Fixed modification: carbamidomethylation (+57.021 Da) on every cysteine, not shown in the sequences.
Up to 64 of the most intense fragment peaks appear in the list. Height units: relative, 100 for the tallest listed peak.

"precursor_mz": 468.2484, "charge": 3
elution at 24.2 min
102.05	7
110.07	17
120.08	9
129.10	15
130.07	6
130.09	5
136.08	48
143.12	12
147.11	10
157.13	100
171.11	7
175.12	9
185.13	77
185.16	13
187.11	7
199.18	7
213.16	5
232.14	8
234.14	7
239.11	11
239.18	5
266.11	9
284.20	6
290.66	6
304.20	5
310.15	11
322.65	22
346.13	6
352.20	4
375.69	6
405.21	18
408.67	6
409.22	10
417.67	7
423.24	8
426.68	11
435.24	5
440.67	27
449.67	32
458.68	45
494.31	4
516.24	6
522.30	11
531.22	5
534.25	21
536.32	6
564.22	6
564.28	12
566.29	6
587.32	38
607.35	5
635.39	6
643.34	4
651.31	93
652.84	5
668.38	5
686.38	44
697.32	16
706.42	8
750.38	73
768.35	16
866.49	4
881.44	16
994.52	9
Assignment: VATHILAYEGNSK, probability 99%
Modified residues: none | Molecular formula: C62H99N17O20 | Calculated monoisotopic mass: 1401.7252 Da | Mass error: -1.3 ppm | Intensity explained: 28% | Cleavages seen: 10 of 12 | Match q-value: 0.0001 | Protein match: Energy-dependent translational throttle protein EttA (ettA, A0ABY3GRT3) | Protein positions: 505-517 | Species: Streptomyces albidoflavus | Measured neutral mass: 1401.723 Da
Fragment assignments:
m/z 102.05: immonium E
m/z 110.07: immonium H
m/z 129.10: y1-H2O+
m/z 130.09: y1-NH3+
m/z 136.08: immonium Y
m/z 143.12: a2+
m/z 147.11: y1+
m/z 171.11: b2+
m/z 234.14: y2+
m/z 310.15: internal ATH
m/z 352.20: internal THI
m/z 405.21: y4+
m/z 409.22: b4+
m/z 423.24: internal ATHI
m/z 494.31: a5+
m/z 516.24: y5-H2O+
m/z 522.30: b5+
m/z 534.25: y5+
m/z 566.29: y10++
m/z 635.39: b6+
m/z 697.32: y6+
m/z 706.42: b7+
m/z 768.35: y7+
m/z 881.44: y8+
m/z 994.52: y9+

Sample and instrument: Digestion of the proteins employed trypsin. Mass spectrometer: Orbitrap Exploris 480. Fragmentation method: HCD.